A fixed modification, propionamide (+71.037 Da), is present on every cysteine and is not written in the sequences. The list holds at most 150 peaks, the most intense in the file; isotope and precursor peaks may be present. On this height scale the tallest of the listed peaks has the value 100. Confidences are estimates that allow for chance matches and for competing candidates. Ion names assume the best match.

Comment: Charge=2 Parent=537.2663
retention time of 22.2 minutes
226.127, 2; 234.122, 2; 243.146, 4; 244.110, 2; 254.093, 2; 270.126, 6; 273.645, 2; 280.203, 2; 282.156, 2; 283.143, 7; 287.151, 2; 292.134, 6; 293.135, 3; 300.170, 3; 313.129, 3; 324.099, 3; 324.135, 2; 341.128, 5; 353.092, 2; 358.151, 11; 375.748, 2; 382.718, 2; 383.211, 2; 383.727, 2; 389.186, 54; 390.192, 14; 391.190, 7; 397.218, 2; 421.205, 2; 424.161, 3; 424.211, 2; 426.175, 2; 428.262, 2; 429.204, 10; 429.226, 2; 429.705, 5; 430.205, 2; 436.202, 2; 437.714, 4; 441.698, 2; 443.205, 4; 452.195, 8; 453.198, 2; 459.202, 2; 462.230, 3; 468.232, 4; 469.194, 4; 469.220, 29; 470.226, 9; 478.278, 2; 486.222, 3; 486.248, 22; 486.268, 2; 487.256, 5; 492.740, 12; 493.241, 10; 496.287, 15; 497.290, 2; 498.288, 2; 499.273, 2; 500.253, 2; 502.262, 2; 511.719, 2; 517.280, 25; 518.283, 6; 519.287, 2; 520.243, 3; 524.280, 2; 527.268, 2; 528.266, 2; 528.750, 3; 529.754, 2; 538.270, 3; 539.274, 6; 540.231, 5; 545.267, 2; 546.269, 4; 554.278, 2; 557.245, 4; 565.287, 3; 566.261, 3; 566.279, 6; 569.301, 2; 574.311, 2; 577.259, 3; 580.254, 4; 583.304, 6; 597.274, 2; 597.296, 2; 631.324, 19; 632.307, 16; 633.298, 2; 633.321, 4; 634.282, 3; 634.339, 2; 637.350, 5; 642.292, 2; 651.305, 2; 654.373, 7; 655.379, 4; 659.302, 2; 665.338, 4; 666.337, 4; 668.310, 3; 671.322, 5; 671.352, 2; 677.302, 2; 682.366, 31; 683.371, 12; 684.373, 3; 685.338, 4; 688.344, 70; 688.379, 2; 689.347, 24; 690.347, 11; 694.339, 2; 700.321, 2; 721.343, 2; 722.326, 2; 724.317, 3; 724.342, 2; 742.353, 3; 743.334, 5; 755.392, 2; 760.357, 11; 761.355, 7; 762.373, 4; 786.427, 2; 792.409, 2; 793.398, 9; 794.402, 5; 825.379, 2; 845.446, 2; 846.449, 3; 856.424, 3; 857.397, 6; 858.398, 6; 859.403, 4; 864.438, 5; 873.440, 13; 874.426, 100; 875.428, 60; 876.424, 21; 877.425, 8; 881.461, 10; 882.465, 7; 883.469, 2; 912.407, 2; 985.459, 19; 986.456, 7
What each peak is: 292.134 -> y2, 389.186 -> y3, 517.280 -> y4, 631.324 -> y5, 688.344 -> y6, 874.426 -> y7, 437.714 -> y7 2+, 443.205 -> b4, 557.245 -> b5, 685.338 -> b6, 881.461 -> b8, 499.273 -> y4-H2O, 500.253 -> y4-NH3, 671.322 -> y6-NH3, 857.397 -> y7-NH3, 429.204 -> y7-NH3 2+, 985.459 -> y8-NH3, 426.175 -> b4-NH3, 668.310 -> b6-NH3, 864.438 -> b8-NH3, 528.266 -> parent-H2O 2+, 528.750 -> parent-NH3 2+, 243.146 -> internal NK, 244.110 -> internal WG, 358.151 -> internal WGN, 397.218 -> internal GNKP, 486.248 -> internal WGNK, 293.135 -> y2 iso1, 390.192 -> y3 iso1, 429.705 -> y7-NH3 2+ iso1, 430.205 -> y7-NH3 2+ iso2, 487.256 -> internal WGNK iso1, 518.283 -> y4 iso1, 519.287 -> y4 iso2, 689.347 -> y6 iso1, 690.347 -> y6 iso2, 858.398 -> y7-NH3 iso1, 859.403 -> y7-NH3 iso2, 875.428 -> y7 iso1, 876.424 -> y7 iso2, 877.425 -> y7 iso3, 882.465 -> b8 iso1, 883.469 -> b8 iso2, 986.456 -> y8-NH3 iso1
Best match: AQWGNKPVC
Confidence: almost certain, 99%
Alternatives: none
PTMs: only the fixed ones
Theoretical neutral mass: 1072.5124 Da
Error: +5.3 ppm
Share of listed intensity explained: 57%
Cleavages seen: 7 of 8
From protein: Glutathione S-transferase Mu 3 (GSTM3, P21266)
Taxon: Homo sapiens
Stretches of unproven order: A1-Q2

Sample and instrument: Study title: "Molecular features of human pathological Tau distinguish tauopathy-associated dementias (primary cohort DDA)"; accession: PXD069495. The origin of the sample is Homo sapiens. Sample conditions: material: cerebral cortex; clinical group: Alzheimer disease; extract: sarkosyl-insoluble fraction. The enzyme used for digestion was trypsin. Spectra were acquired on timsTOF Pro.